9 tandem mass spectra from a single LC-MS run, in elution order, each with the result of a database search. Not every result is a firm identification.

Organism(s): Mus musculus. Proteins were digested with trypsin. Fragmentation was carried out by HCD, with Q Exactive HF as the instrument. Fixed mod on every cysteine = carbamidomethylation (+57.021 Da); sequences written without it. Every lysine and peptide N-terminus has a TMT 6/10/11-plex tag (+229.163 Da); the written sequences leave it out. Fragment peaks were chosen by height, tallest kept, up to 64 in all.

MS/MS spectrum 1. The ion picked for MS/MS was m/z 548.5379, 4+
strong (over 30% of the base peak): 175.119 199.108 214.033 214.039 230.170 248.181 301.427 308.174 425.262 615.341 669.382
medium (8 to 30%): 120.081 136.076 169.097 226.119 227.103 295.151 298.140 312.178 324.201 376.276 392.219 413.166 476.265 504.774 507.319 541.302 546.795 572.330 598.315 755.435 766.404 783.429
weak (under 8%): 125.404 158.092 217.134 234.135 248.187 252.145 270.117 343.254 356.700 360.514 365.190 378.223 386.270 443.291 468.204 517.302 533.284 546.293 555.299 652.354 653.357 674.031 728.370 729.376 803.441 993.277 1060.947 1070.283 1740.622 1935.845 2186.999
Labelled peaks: 120.081: imm(F), 158.092: y1-NH3, 169.097: internal-PA, 175.119: y1, 199.108: internal-TP, 226.119: internal-PAG, 227.103: internal-PE, 230.170: whole tag, 295.151: y2-NH3, 298.140: internal-PEA, 308.174: b4^2, 312.178: y2, 356.700: b5^2, 392.219: b6^2, 413.166: internal-PEAD, 425.262: y3, 443.291: b2, 476.265: b8^2, 504.774: b9^2, 546.293: b10-H2O^2, 546.795: b10-H2O^2 13C, 555.299: b10^2, 572.330: y4, 598.315: b4-NH3, 615.341: b4, 652.354: y5-NH3, 653.357: y5-NH3 13C, 669.382: y5, 755.435: a6, 766.404: b6-NH3, 783.429: b6
Candidate sequences:
1) GRGDPAPAGTPEADPFLHR at M+1, 0.99

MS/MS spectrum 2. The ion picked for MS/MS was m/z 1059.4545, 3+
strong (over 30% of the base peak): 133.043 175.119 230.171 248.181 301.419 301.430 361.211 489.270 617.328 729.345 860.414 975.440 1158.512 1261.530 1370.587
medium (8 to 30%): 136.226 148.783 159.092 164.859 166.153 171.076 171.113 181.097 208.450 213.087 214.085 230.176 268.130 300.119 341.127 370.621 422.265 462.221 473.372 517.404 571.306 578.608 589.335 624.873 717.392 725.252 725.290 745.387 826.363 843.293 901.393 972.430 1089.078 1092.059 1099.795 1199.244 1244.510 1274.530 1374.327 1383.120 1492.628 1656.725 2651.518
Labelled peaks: 133.043: imm(C(cam)), 159.092: imm(W), 175.119: y1, 213.087: internal-PD, 230.171: whole tag, 300.119: internal-SPD, 361.211: b1, 489.270: b3, 589.335: a4, 617.328: b4, 717.392: a5, 729.345: y6, 745.387: b5, 826.363: y7-H2O, 860.414: b6, 901.393: y8, 972.430: y9, 975.440: b7, 1158.512: y10, 1244.510: b10-NH3, 1261.530: b10, 1370.587: y12
Candidate sequences:
1) MGAQQDDGNDVCPTSPDWAGDMTQGHR at M+1, 0.99

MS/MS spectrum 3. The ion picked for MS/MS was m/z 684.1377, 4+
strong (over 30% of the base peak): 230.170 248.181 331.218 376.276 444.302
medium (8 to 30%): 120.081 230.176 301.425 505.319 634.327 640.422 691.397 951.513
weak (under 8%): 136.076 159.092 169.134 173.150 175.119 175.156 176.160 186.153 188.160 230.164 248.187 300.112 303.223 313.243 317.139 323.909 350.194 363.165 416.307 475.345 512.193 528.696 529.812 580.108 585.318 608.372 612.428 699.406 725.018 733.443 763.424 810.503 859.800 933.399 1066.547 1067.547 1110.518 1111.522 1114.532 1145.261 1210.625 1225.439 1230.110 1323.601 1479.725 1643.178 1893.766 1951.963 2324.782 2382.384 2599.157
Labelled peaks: 136.076: imm(Y), 159.092: imm(W), 230.170: whole tag, 303.223: a1, 331.218: b1, 376.276: y1, 416.307: a2, 444.302: b2, 505.319: y2, 612.428: a4, 634.327: y7^2, 640.422: b4, 691.397: y3, 733.443: b9^2, 810.503: internal-PVQQK, 951.513: y5, 1479.725: y9
Candidate sequences:
1) TLPVQQKPDCRPYWEK at M+1, 0.99

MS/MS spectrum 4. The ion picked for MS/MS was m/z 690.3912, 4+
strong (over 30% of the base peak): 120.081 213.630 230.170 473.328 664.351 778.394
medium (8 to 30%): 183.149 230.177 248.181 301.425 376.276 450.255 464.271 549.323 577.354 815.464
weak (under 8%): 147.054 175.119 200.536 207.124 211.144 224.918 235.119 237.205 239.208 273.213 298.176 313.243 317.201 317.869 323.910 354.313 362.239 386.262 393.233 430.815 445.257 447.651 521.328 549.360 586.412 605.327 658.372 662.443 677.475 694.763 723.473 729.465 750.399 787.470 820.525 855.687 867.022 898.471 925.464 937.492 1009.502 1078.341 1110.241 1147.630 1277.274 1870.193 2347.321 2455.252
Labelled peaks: 120.081: imm(F), 183.149: internal-PI-CO, 207.124: internal-PH-CO, 211.144: internal-PI, 230.170: whole tag, 235.119: internal-PH, 298.176: internal-PIS, 362.239: y4^2, 376.276: y1, 393.233: b1, 445.257: internal-PPHL, 450.255: b2, 473.328: y2, 521.328: a3, 549.323: b3, 586.412: y3, 605.327: internal-SCK, 664.351: b4, 723.473: y4, 750.399: a5, 778.394: b5, 815.464: internal-PISCK, 820.525: y5, 925.464: b6
Candidate sequences:
1) YGVDNFTPISCKPPHLPK at M+1, 0.99

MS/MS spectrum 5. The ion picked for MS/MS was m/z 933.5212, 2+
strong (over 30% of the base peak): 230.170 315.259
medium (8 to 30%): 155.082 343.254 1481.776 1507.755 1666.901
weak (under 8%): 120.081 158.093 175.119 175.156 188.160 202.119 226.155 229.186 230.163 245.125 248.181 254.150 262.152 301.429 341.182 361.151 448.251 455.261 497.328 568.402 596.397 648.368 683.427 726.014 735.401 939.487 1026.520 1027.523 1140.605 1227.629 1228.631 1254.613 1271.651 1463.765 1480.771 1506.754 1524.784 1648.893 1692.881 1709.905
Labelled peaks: 120.081: imm(F), 158.093: y1-NH3, 175.119: y1, 230.170: whole tag, 245.125: y2-NH3, 254.150: internal-PGV, 262.152: y2, 315.259: a1, 341.182: internal-PGVS, 343.254: b1, 448.251: y4, 497.328: b3, 568.402: a4, 596.397: b4, 648.368: y6, 683.427: b5, 735.401: y7, 939.487: y9, 1026.520: y10, 1027.523: y10 13C
Candidate sequences:
1) LPGVSRSGFSSISVSR at M+1, 0.90

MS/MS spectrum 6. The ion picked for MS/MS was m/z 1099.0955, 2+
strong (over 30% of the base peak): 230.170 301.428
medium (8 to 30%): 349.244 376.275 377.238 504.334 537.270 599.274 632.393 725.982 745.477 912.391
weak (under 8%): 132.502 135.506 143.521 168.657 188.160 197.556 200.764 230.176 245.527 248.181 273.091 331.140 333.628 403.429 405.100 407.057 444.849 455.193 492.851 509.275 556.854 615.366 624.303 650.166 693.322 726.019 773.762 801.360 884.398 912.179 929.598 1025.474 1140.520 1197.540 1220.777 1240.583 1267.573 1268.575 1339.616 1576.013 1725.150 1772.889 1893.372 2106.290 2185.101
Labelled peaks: 230.170: whole tag, 349.244: a1, 376.275: y1, 377.238: b1, 504.334: y2, 509.275: a2, 537.270: b2, 615.366: y3-NH3, 624.303: b3, 632.393: y3, 745.477: y4, 884.398: a5, 912.391: b5, 929.598: y6, 1025.474: b6
Candidate sequences:
1) FCSCQLN[+0.9840]GAALIQQK, 0.75
2) FCSCQLNGAALIQQK at M+1, 0.15
A deamidated peptide is hard to tell from a heavier isotope of the unmodified one.

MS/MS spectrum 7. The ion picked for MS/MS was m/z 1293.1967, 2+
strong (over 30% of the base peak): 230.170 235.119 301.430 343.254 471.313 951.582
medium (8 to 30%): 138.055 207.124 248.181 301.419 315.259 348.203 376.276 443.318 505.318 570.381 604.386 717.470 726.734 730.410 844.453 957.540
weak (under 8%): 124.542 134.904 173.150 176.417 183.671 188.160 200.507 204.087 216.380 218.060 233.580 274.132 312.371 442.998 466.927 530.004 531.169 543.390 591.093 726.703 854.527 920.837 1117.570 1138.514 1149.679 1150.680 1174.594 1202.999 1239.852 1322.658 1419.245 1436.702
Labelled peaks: 207.124: internal-PH-CO, 218.060: internal-CG, 230.170: whole tag, 235.119: internal-PH, 315.259: a1, 343.254: b1, 348.203: internal-PHL, 376.276: y1, 443.318: a2, 471.313: b2, 505.318: y2, 570.381: b3, 604.386: y3, 717.470: y4, 730.410: b4, 844.453: b5, 854.527: y5, 951.582: y6, 957.540: b6, 1117.570: b7, 1149.679: y8, 1150.680: y8 13C, 1174.594: b8
Candidate sequences:
1) LQVCNLCGFNPTPHLVEK at M+1, 0.99

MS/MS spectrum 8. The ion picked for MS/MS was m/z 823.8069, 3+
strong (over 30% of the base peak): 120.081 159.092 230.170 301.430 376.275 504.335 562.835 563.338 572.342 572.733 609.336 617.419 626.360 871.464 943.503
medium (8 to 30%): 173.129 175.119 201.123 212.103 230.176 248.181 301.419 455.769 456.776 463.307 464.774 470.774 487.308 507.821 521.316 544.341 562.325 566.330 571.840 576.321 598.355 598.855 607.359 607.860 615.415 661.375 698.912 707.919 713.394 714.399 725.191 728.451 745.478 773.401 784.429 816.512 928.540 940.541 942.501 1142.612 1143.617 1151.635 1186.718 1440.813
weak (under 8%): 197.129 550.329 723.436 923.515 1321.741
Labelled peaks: 175.119: y1, 230.170: whole tag, 455.769: b7-H2O^2, 464.774: b7^2, 521.316: b8^2, 562.835: b9-H2O^2, 563.338: b9-H2O^2 13C, 571.840: b9^2, 572.342: b9^2 13C, 598.355: b10-H2O^2, 598.855: b10-H2O^2 13C, 607.359: b10^2, 607.860: b10^2 13C, 609.336: y6-NH3, 626.360: y6, 713.394: y7, 714.399: y15^2, 723.436: b5-NH3, 784.429: y8, 871.464: y9, 928.540: b7, 942.501: y10, 943.503: y10 13C, 1142.612: y12, 1143.617: y12 13C
Candidate sequences:
1) RGSIPTSLTALSLASASPPLSGR at M+1, 0.99

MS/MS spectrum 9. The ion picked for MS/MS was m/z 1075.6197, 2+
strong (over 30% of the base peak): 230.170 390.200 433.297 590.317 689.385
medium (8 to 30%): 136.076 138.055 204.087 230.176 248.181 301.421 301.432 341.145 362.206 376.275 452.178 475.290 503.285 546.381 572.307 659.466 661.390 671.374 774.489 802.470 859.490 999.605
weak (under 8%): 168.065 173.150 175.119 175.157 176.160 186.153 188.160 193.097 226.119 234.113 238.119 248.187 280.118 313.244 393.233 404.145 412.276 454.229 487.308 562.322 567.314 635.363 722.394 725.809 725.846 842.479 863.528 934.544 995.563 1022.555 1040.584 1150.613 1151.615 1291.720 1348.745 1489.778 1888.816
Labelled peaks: 136.076: imm(Y), 226.119: internal-QP, 230.170: whole tag, 341.145: internal-PQD, 362.206: a1, 376.275: y1, 390.200: b1, 433.297: y2, 454.229: internal-PQDL, 475.290: a2, 503.285: b2, 546.381: y3, 562.322: a3, 567.314: internal-PQDLL, 572.307: b3-H2O, 590.317: b3, 659.466: y4, 661.390: a4, 671.374: b4-H2O, 689.385: b4, 774.489: y5, 802.470: b5, 859.490: b6, 999.605: y7, 1022.555: b7, 1150.613: b8, 1151.615: b8 13C
Candidate sequences:
1) CISVIGYQPQDLLGK at M+1, 0.80
2) CISVIGYQ[+0.9840]PQDLLGK, 0.05
A deamidated peptide is hard to tell from a heavier isotope of the unmodified one.